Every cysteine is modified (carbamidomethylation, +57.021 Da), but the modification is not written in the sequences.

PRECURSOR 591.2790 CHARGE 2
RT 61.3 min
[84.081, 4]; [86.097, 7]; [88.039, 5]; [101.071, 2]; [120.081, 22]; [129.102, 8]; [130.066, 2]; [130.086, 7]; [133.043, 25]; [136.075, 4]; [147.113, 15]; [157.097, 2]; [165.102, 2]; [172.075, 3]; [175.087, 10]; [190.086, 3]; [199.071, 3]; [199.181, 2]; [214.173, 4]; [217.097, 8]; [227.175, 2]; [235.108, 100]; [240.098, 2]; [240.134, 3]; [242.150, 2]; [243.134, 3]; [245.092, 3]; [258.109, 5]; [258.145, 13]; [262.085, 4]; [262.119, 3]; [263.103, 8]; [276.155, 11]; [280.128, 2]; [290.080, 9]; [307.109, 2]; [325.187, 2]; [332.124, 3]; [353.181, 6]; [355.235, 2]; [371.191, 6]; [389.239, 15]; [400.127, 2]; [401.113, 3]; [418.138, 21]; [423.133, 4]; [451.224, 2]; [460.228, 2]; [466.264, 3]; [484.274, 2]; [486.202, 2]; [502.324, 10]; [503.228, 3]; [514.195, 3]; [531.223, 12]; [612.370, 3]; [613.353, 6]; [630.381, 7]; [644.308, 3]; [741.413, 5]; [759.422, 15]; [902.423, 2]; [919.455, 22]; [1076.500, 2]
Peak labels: 147.113 = y1 | 276.155 = y2 | 389.239 = y3 | 502.324 = y4 | 630.381 = y5 | 759.422 = y6 | 919.455 = y7 | 460.228 = y7++ | 263.103 = b2 | 423.133 = b3 | 129.102 = y1-H2O | 130.086 = y1-NH3 | 258.145 = y2-H2O | 612.370 = y5-H2O | 613.353 = y5-NH3 | 741.413 = y6-H2O | 902.423 = y7-NH3 | 451.224 = y7-H2O++ | 245.092 = b2-H2O | 88.039 = a1 | 235.108 = a2 | 199.181 = LL-CO internal | 227.175 = LL internal | 240.098 = EQ-H2O internal | 242.150 = QL internal | 243.134 = LE internal | 258.109 = EQ internal | 262.085 = CE-CO internal | 290.080 = CE internal | 353.181 = EQL-H2O internal | 355.235 = QLL internal | 371.191 = EQL internal | 400.127 = CEQ-H2O internal | 418.138 = CEQ internal | 484.274 = EQLL internal | 531.223 = CEQL internal | 84.081 = immonium K-NH3 | 86.097 = immonium L/I | 101.071 = immonium Q | 120.081 = immonium F | 133.043 = immonium C(cam)
Putative IDs:
1. DFCEQLLEK (confidence 0.99)
PTMs: only the fixed ones
Chemical formula: C51H80N12O18S
Explained intensity: 84%
Backbone bonds with an ion: 7 of 8
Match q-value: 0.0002
Neutral mass: 1180.543 Da
Stretches of unproven order: D1-F2

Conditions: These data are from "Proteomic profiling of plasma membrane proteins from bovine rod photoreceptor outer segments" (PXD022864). The study covers Bos taurus and Mus musculus. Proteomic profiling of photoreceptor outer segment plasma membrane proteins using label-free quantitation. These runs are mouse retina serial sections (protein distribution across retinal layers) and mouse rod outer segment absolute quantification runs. Recorded for this sample: material: retina serial section; section number: 1. Protease used: trypsin. These are HCD spectra acquired on Q Exactive HF.